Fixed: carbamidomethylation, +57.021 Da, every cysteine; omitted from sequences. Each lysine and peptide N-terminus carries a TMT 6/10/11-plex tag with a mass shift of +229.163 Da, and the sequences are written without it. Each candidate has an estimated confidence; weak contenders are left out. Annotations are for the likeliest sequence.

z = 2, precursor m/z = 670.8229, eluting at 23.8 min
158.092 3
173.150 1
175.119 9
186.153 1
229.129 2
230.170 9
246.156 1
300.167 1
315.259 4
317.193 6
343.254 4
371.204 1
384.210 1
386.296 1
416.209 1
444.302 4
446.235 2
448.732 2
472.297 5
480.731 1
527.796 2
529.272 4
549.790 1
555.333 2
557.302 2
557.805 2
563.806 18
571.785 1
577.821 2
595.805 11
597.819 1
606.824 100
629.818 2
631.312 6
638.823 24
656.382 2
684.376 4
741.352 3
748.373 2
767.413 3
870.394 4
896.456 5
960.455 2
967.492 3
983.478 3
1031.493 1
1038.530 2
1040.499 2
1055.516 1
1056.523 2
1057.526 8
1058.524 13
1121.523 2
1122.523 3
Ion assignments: 175.119 y1, 246.156 y2, 317.193 y3, 446.235 y4, 343.254 b1, 472.297 b2, 748.373 b4, 158.092 y1-NH3, 229.129 y2-NH3, 300.167 y3-NH3, 529.272 y5-CH4SO, 555.333 b3-CH4SO, 684.376 b4-CH4SO, 960.455 b6-CH4SO, 1031.493 b7-CH4SO, 315.259 a1, 444.302 a2, 638.823 precursor-CH4SO++, 230.170 whole tag
Call: LEM[Oxidation]EM[Oxidation]EAAR, probable
Elemental formula: C51[13C]4H94N13[15N]O20S2; Calculated mass: 1339.6315 Da; Precursor mass error: -0.2 ppm; Observed mass: 1339.631 Da; Order not fixed by the main ion series: M3-E4

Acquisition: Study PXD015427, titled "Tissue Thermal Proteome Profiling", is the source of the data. The sample comes from Rattus norvegicus. The proteins underwent trypsin digestion. Instrument: Q Exactive, HCD.